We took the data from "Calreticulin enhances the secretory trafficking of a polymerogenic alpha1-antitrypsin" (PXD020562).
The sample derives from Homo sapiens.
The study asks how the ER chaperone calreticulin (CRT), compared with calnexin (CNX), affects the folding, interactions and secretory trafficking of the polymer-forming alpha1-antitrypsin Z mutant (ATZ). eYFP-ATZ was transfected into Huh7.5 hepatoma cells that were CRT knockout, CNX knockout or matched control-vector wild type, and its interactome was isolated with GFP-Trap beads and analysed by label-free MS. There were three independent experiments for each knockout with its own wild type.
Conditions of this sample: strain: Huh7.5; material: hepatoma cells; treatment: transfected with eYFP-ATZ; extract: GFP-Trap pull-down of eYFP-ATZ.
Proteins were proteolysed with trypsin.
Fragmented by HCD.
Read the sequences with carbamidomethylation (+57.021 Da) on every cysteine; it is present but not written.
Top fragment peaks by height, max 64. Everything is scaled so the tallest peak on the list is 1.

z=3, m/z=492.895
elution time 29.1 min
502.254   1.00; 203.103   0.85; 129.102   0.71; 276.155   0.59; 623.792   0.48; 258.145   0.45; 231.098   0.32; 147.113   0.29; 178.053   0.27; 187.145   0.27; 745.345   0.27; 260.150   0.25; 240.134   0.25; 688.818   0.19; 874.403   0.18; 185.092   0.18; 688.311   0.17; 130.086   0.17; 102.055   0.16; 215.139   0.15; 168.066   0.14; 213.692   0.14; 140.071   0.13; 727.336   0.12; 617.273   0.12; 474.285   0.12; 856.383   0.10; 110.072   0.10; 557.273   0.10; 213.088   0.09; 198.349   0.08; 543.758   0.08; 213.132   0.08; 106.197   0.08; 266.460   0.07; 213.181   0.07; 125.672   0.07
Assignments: 147.113 y1 +K | 276.155 y2 +E | 203.103 y3++ +E | 502.254 y4 +P | 617.273 y5 +D | 874.403 y7 +EK | 623.792 y10++ +DEK | 688.311 y11++ +E | 231.098 b2 +TE | 129.102 y1-H2O | 130.086 y1-NH3 | 258.145 y2-H2O | 557.273 y9-H2O++ | 213.088 b2-H2O | 102.055 immonium E | 688.818 y11++ iso1
Rank 1: TEDEKEKDPEEK [confident]
Modified residues: none | Chemical formula: C60H97N15O28 | Bonds covered: 8 of 11 | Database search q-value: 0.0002 | Measured neutral mass: 1475.663 Da